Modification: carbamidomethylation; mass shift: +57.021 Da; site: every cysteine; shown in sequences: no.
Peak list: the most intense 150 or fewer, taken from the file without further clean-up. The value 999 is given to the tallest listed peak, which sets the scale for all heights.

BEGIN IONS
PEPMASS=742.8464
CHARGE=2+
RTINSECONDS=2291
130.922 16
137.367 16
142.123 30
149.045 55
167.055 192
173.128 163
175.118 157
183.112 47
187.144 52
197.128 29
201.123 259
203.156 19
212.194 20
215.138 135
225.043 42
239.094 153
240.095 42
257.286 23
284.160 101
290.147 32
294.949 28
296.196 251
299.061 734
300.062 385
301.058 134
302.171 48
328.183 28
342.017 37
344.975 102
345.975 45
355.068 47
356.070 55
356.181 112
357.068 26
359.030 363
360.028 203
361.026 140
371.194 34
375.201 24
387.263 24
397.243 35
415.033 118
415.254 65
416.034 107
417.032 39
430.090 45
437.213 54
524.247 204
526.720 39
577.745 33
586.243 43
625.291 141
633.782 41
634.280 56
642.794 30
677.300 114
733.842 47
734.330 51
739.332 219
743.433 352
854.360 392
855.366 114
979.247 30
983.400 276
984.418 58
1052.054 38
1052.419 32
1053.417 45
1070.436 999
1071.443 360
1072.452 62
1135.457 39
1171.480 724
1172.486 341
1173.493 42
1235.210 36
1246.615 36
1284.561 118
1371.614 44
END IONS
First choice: LSLTSEDNTSFDR
ID confidence: 99%
Modifications: none
Chemical formula: C61H97N17O26
Theoretical neutral mass: 1483.6791 Da
Error: -0.6 ppm
Observed mass: 1483.678 Da
Assignments: a2 173.13; y1 175.12; b2-H2O 183.11; internal LT-CO 187.14; internal LT-H2O 197.13; b2 201.12; internal LT 215.14; internal SLT-H2O 284.16; y2 290.15; b3-H2O 296.20; internal SLT 302.17; b4-H2O 397.24; b4 415.25; y3 437.21; y4 524.25; y9-H2O 2+ 526.72; y10 2+ 586.24; y5 625.29; y11-H2O 2+ 633.78; y11-NH3 2+ 634.28; y11 2+ 642.79; y12-H2O 2+ 677.30; prec-H2O 2+ 733.84; prec-NH3 2+ 734.33; y6 739.33; y7 854.36; y7 isotope 855.37; y8 983.40; y9-H2O 1052.42; y9-NH3 1053.42; y9 1070.44; y9 isotope 1071.44; y9 2nd isotope 1072.45; y10 1171.48; y10 isotope 1172.49; y10 2nd isotope 1173.49; y11 1284.56; y12 1371.61

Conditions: This sample is of Homo sapiens origin. Frag. method: HCD.